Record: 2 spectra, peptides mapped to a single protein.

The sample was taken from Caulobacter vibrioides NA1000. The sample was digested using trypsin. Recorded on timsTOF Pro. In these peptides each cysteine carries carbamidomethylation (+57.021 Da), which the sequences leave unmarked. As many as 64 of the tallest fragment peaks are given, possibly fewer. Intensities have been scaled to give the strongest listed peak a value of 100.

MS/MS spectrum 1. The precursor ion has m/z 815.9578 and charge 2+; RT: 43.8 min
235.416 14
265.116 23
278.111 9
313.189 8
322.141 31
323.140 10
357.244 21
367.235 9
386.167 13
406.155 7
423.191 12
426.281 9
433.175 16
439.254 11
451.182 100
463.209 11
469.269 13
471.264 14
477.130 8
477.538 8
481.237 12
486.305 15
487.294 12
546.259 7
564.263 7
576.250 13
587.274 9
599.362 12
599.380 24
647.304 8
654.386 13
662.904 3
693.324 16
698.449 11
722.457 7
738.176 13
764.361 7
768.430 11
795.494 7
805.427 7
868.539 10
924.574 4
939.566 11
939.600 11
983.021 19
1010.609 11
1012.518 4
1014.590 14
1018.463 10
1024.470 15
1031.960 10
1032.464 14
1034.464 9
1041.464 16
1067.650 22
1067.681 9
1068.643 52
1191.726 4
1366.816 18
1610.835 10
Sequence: TYGEIGAALGVIEPLK
Estimated confidence: very strong
Could also be: nothing close
Assigned peaks:
ion	m/z
y3	357.244
y5	599.380
y6	698.449
y8	868.539
y9	939.600
y10	1010.609
y11	1067.650
y14	1366.816
b2	265.116
b3	322.141
b4	451.182
b5	564.263
y4-NH3	469.269
b4-H2O	433.175
b5-H2O	546.259
a4	423.191
IGAA internal	313.189
VIEP internal	439.254

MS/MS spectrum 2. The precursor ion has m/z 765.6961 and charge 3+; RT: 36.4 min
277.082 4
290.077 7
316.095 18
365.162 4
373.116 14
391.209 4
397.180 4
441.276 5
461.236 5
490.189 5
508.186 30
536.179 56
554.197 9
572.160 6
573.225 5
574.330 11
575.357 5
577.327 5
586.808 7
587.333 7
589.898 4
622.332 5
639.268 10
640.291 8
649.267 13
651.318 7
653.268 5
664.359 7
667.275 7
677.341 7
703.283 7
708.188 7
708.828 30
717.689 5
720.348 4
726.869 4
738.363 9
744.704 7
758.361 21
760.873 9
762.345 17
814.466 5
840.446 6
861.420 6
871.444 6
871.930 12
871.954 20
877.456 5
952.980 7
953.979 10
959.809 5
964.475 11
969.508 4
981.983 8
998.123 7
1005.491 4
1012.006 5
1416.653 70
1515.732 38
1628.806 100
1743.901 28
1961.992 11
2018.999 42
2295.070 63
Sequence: EM[Oxidation]GGYLLVDEAHSM[Oxidation]GVLGATGR
Estimated confidence: very strong
Could also be: nothing close
Assigned peaks:
ion	m/z
y6	574.330
y9	877.456
y10	964.475
y13++	651.318
y14	1416.653
y14++	708.828
y15	1515.732
y15++	758.361
y16	1628.806
y17++	871.444
y18++	952.980
y19	1961.992
y20	2018.999
b2	277.082
b5	554.197
b6	667.275
b3-H2O	316.095
b4-H2O	373.116
b5-CH4SO	490.189
b5-H2O	536.179
b6-H2O	649.267
b7-H2O	762.345
b8-H2O	861.420
precursor	2295.070

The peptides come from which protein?
Serine palmitoyltransferase (spt, A0A0H3C7E9).

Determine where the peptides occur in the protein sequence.
EMGGYLLVDEAHSMGVLGATGR (202-223), TYGEIGAALGVIEPLK (385-400).

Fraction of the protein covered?
Coverage = 38/404 residues = 9%.